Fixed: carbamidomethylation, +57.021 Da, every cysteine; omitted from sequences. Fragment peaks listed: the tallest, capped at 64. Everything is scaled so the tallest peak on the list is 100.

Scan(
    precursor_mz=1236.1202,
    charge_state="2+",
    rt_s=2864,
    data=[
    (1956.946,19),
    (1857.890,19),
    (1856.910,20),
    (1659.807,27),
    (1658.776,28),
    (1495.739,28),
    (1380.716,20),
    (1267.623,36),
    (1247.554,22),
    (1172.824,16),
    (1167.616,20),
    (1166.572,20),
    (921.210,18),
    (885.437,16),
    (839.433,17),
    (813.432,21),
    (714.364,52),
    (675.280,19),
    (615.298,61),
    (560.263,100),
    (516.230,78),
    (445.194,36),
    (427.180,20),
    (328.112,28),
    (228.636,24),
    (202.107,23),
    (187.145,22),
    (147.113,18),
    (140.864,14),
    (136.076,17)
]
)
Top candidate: (ac)-DSTVAVVVYDITNVNSFQQTTK
Posterior probability: 85%
Alternative assignments: none of these [15%]
Theoretical neutral mass: 2470.2227 Da | Error: +1.3 ppm | Share of listed intensity explained: 58% | Backbone bonds with an ion: 11 of 21 | Taxon: Homo sapiens | Order taken from the database: D1-V4, N13-N15, S16-T21
Peak assignments: 516.23 = b5 | 615.30 = b6 | 714.36 = b7 | 1267.62 = y11 | 445.19 = b4 | 328.11 = b3-H2O | 1658.78 = y14 | 1495.74 = y13 | 813.43 = b8 | 1166.57 = y10 | 1380.72 = y12 | 1856.91 = y16 | 427.18 = b4-H2O | 147.11 = y1 | 136.08 = immonium Y | 839.43 = y7

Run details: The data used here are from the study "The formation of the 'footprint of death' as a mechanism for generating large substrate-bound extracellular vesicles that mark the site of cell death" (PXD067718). The sample was taken from Homo sapiens. The study describes a substrate-bound membranous 'footprint of death' (FOOD) left by retracting apoptotic cells, which vesicularises into large extracellular vesicles. Label-free proteomics compared proteins in FOOD enriched in situ from A431 cells after apoptosis induction with proteins in apoptotic cells. Each sample was separated by gel electrophoresis into 10 bands analysed separately. The sample: strain: A431; treatment: BH3-mimetic cocktail (ABT-737 plus S63845); dose: 2.5 µM ABT-737, 0.5 µM S63845. Proteins were proteolysed with trypsin. Acquisition: HCD on Orbitrap Eclipse.